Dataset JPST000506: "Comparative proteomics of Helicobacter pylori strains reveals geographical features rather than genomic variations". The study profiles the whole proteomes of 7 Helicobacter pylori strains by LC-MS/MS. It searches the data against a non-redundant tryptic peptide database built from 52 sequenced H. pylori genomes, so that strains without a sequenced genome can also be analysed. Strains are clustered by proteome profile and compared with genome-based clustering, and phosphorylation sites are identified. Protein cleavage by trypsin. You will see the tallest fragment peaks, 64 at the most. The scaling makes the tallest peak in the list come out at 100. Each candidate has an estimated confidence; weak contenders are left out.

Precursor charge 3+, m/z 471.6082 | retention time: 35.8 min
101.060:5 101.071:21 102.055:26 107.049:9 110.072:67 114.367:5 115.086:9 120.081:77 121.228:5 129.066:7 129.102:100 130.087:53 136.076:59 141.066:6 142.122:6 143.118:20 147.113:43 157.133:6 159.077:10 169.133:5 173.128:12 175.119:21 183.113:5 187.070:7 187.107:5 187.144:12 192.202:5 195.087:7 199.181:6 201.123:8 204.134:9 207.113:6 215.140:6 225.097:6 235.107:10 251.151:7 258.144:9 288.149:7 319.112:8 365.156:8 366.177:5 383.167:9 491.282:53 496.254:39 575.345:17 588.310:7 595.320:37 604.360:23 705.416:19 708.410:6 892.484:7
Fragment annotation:
ion	m/z
y1-H2O	129.10
imm. H	110.07
y5	491.28
y1-NH3	130.09
y1	147.11
b4	496.25
b5	595.32
y6	604.36
y7	705.42
y11-H2O(2+)	575.35
internal SI-CO	173.13
internal IT-CO	187.14
b1	159.08
internal IGS	258.14
b3	383.17
internal SI	201.12
b3-H2O	365.16
internal HL	251.15
internal IT	215.14
b6	708.41
internal SH	225.10
internal SI-H2O	183.11
Call: (+57.02)-TSHLVITIGSSIK
How sure: 65%
Could also be: TSH(+57.02)LVITIGSSIK (20%)
The doubt is over which residue is modified.